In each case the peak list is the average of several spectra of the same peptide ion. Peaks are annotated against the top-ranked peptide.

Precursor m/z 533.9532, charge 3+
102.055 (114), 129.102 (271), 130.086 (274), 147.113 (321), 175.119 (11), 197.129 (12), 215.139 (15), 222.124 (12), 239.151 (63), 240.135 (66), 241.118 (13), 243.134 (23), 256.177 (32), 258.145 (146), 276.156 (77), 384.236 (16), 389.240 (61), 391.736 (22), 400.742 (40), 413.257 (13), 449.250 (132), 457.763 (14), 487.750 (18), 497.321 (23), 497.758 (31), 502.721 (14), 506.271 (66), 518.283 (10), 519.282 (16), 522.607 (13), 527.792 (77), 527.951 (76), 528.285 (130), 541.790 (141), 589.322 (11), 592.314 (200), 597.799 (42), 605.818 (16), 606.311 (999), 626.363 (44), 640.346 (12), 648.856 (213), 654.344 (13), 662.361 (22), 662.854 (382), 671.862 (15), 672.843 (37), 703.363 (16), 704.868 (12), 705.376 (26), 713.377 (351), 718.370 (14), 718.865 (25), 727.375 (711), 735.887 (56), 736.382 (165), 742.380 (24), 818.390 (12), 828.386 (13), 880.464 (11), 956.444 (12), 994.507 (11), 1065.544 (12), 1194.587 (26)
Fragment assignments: 147.11 [y1 +K], 276.16 [y2 +E], 389.24 [y3 +L], 518.28 [y4 +E], 589.32 [y5 +A], 703.36 [y6 +N], 818.39 [y7 +D], 487.75 [y8++ +R], 672.84 [y11++ +QLE], 256.18 [b2 +VR], 384.24 [b3 +Q], 497.32 [b4 +L], 626.36 [b5 +E], 391.74 [b6++ +R], 449.25 [b7++ +D], 506.27 [b8++ +N], 541.79 [b9++ +A], 606.31 [b10++ +E], 662.85 [b11++ +L], 727.38 [b12++ +E], 129.10 [y1-H2O], 130.09 [y1-NH3], 258.15 [y2-H2O], 742.38 [y12-NH3++], 239.15 [b2-NH3], 880.46 [b7-NH3], 994.51 [b8-NH3], 497.76 [b8-NH3++], 1065.54 [b9-NH3], 1194.59 [b10-NH3], 597.80 [b10-NH3++], 654.34 [b11-NH3++], 718.37 [b12-H2O++], 718.87 [b12-NH3++], 527.95 [p-H2O+++], 215.14 [int(LE-CO)], 243.13 [int(LE)], 102.06 [immonium E], 528.29 [p-H2O+++ isotope]
Best match: VRQLERDNAELEK
Confidence: high, 99%
Other candidates: none
Mods: none
Formula: C66H114N22O24
Taxon: Homo sapiens
Order not shown by the fragments: V1-R2

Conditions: The origin of the sample is Homo sapiens. Fragmentation type: HCD.